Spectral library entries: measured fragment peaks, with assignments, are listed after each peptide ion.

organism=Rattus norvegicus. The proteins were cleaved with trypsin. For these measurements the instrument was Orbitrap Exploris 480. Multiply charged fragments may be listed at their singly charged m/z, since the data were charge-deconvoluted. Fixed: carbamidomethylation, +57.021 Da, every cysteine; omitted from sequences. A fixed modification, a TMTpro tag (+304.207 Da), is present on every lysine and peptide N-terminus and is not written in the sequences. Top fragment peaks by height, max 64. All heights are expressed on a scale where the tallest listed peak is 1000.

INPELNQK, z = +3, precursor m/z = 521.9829
110.071(31)
120.080(18)
136.075(323)
155.162(23)
156.165(32)
167.118(26)
168.102(18)
188.123(28)
194.647(27)
195.655(41)
199.107(78)
210.025(28)
225.123(22)
227.082(87)
227.102(93)
228.134(17)
228.154(23)
230.169(297)
232.176(54)
248.194(25)
266.673(33)
281.679(30) "y2-NH3^2"
300.668(20)
305.213(213) "intact tag"
315.200(27)
320.224(656)
321.208(253)
323.224(124)
329.695(34)
336.219(65)
346.240(33)
347.224(91)
365.283(18)
378.230(263)
388.287(104)
390.302(69) "a1"
418.297(240) "b1"
451.318(428) "y1"
461.302(20)
465.243(20)
504.345(65) "a2"
532.340(1000) "b2"
562.350(58) "y2-NH3"
576.848(19)
579.377(72) "y2"
584.373(44)
598.355(19)
626.362(33)
676.392(57) "y3-NH3"
693.417(129) "y3"
730.440(54) "a4"
741.410(44) "b4-NH3"
758.434(288) "b4"
789.474(18) "y4-NH3"
800.427(53)
806.502(51) "y4"
852.541(104)
879.589(24)
951.608(44)
1027.563(21)
1067.639(205)
1181.681(303)
1224.723(150)
1253.720(122)
Posterior probability: 0.99

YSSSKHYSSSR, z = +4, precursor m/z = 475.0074
110.071(1000) "imm. H"
116.103(67)
136.075(286) "imm. Y"
174.631(136)
175.119(124) "y1"
183.113(76)
215.570(73)
220.328(67)
227.079(670)
268.729(71)
285.159(82)
305.213(257) "intact tag"
324.295(65)
348.256(95)
388.286(210)
426.625(74)
427.936(77)
436.213(173) "y4"
468.274(101) "b1"
572.336(77) "b5-H2O^2"
599.277(725) "y5"
690.437(79)
736.334(203) "y6"
741.369(74)
791.880(82)
847.920(78)
964.707(67)
1161.672(504) "b5"
1394.078(75)
1518.637(116)
1522.446(71)
1831.271(122)
1898.009(265)
Posterior probability: 0.99